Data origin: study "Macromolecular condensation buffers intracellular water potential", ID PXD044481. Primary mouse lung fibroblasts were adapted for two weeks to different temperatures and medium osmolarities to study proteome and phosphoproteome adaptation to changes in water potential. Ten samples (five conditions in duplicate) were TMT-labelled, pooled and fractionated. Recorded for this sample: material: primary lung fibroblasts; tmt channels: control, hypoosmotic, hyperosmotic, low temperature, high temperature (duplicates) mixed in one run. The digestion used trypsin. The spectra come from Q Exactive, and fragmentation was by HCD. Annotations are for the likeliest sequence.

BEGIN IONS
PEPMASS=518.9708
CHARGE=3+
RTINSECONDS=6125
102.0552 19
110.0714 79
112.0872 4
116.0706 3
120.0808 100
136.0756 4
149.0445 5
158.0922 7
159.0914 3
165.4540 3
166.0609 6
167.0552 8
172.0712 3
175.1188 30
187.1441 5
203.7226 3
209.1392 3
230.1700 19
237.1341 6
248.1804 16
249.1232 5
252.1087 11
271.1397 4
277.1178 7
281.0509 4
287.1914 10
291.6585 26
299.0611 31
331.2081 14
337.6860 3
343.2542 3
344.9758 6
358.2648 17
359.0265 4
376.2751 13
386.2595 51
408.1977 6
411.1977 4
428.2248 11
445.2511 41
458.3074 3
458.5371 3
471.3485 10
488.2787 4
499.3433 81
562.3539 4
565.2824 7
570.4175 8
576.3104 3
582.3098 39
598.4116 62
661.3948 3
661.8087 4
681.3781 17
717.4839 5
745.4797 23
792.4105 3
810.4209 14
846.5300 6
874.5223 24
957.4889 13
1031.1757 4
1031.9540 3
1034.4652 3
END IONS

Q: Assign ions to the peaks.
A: y1 +R at 175.12; y3 +GV at 331.21; y4 +N at 445.25; y5 +H at 582.31; y5++ at 291.66; y6 +V at 681.38; y7 +E at 810.42; y8 +F at 957.49; b1 +[+229.1629]-G at 287.19; b2 +V at 386.26; b3 +L at 499.34; b4 +V at 598.41; b5 +F at 745.48; b6 +E at 874.52; y1-NH3 at 158.09; y4-NH3 at 428.22; y5-NH3 at 565.28; y7-H2O at 792.41; a2 at 358.26; a3 at 471.35; a4 at 570.42; a5 at 717.48; a6 at 846.53; NG internal at 172.07; VH-CO internal at 209.14; VH internal at 237.13; FE-CO internal at 249.12; HN internal at 252.11; NGV internal at 271.14; FE internal at 277.12; VHNG internal at 408.20; imm. E at 102.06; imm. H at 110.07; imm. R-NH3 at 112.09; imm. F at 120.08; tag ion at 230.17

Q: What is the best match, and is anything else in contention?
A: [+229.1629]-GVLVFEVHNGVR
Assignment confidence: near certain

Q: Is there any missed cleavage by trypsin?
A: Missed cleavages: none.

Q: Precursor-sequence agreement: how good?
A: Calc. m/z 518.9700, error +1.6 ppm.

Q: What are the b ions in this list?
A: b1, b2, b3, b4, b5 and b6.